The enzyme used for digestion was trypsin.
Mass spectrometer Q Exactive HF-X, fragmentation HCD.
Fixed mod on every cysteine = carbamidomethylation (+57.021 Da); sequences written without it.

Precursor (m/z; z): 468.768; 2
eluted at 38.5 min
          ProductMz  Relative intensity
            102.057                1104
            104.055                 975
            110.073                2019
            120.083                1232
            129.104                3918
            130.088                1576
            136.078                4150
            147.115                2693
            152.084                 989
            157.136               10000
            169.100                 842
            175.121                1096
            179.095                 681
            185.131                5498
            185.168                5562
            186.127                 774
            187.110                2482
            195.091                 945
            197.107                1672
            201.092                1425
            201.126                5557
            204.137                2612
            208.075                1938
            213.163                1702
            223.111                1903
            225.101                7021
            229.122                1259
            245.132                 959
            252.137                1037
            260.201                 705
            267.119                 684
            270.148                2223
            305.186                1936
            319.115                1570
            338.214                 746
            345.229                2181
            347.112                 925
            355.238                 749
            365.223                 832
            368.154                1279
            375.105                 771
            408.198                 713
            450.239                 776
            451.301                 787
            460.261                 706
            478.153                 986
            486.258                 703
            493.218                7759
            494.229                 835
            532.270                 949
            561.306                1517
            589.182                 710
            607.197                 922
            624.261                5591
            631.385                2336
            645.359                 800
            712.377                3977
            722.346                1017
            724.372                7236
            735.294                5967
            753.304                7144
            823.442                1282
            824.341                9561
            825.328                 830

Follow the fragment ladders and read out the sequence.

With m/z 468.768 and charge 2+, the precursor has a neutral mass of 935.521 Da.

y series | from C-terminus | start H2O + H+ (19.018):
y1 175.121: +156.103 = R
y3 345.229: +170.108 = possibly A + V, or G + L/I
y4 460.261: +115.032 = D
y5 561.306: +101.045 = T
y6 724.372: +163.066 = Y
y7 823.442: +99.070 = V
Intact peptide (MH+) less the final y ion: 113.09 = L/I

Together the steps give LVYTD[170.108]R, with each open stretch written as its mass. L = Leu or Ile.

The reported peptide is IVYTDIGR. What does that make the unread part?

- IG: calculated 170.106, observed 170.108
The whole peptide comes to 935.508 Da, against 935.521 measured.

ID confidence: almost certain, 99%
Interpreted peaks:
- 136.08: Y immonium
- 175.12: y1
- 185.17: a2
- 213.16: b2
- 345.23: y3
- 460.26: y4
- 561.31: y5
- 724.37: y6
- 823.44: y7